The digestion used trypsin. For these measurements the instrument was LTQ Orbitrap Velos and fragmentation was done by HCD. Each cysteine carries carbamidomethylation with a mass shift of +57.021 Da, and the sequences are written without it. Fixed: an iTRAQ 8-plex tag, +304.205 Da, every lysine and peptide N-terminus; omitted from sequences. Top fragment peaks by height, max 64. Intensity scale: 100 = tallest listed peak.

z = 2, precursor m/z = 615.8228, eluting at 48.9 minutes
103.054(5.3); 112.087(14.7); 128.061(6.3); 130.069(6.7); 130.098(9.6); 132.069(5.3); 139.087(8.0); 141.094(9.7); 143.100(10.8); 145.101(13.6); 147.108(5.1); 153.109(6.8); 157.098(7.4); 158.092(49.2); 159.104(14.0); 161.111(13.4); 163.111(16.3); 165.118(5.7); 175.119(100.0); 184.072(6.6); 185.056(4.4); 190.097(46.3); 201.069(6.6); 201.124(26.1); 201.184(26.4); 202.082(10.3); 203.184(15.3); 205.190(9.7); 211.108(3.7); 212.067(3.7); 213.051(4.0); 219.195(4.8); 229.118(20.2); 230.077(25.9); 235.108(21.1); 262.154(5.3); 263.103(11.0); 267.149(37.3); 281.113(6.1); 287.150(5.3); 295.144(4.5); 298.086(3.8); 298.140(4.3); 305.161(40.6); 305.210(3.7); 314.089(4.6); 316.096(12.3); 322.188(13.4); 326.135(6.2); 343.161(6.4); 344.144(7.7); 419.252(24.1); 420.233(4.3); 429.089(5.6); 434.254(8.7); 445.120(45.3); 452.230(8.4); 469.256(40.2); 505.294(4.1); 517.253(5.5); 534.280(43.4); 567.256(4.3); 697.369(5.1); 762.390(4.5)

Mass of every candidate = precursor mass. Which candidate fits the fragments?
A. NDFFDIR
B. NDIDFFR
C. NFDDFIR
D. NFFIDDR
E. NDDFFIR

B; NDIDFFR. The matched b and y ions number 4 for A, 7 for B, 2 for C, 2 for D and 4 for E.

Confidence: 0.99
Assigned peaks: y1 (175.12); y2 (322.19); y3 (469.26); y5 (697.37); b1 (419.25); b2 (534.28); b4 (762.39); y1-NH3 (158.09); y2-NH3 (305.16); y3-NH3 (452.23); y4-NH3 (567.26); b2-NH3 (517.25); internal DID (344.14); imm(R-NH3) (112.09); cleaved tag (305.21)